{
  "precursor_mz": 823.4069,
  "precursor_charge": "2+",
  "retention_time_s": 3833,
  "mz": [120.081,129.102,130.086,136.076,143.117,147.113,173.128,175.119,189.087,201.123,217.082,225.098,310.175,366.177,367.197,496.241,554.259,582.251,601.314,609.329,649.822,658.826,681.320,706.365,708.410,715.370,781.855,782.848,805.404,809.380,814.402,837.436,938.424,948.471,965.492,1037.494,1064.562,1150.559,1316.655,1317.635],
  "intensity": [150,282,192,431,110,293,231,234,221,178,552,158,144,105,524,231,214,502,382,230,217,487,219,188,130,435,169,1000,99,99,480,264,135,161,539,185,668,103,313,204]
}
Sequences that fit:
- SELDHVQEVLEGYK (very high)
Theoretical neutral mass: 1644.7995 Da; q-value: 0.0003; Cleavage: one end was not made by the enzyme; Order taken from the database: S1-E2
Annotated peaks: 129.102 is y1-H2O | 130.086 is y1-NH3 | 136.076 is imm. Y | 147.113 is y1 | 189.087 is a2 | 217.082 is b2 | 310.175 is y2 | 366.177 is internal LDH | 367.197 is y3 | 496.241 is y4 | 554.259 is a5 | 582.251 is b5 | 601.314 is y10^2+ | 609.329 is y5 | 649.822 is y11-H2O^2+ | 658.826 is y11^2+ | 681.320 is b6 | 706.365 is y12-H2O^2+ | 715.370 is y12^2+ | 809.380 is b7 | 814.402 is p-H2O^2+ | 837.436 is y7 | 938.424 is b8 | 948.471 is y8-NH3 | 965.492 is y8 | 1037.494 is b9 | 1064.562 is y9 | 1316.655 is y11

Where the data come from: Taxonomy: Homo sapiens. enzyme=trypsin. Acquisition: HCD on Q Exactive.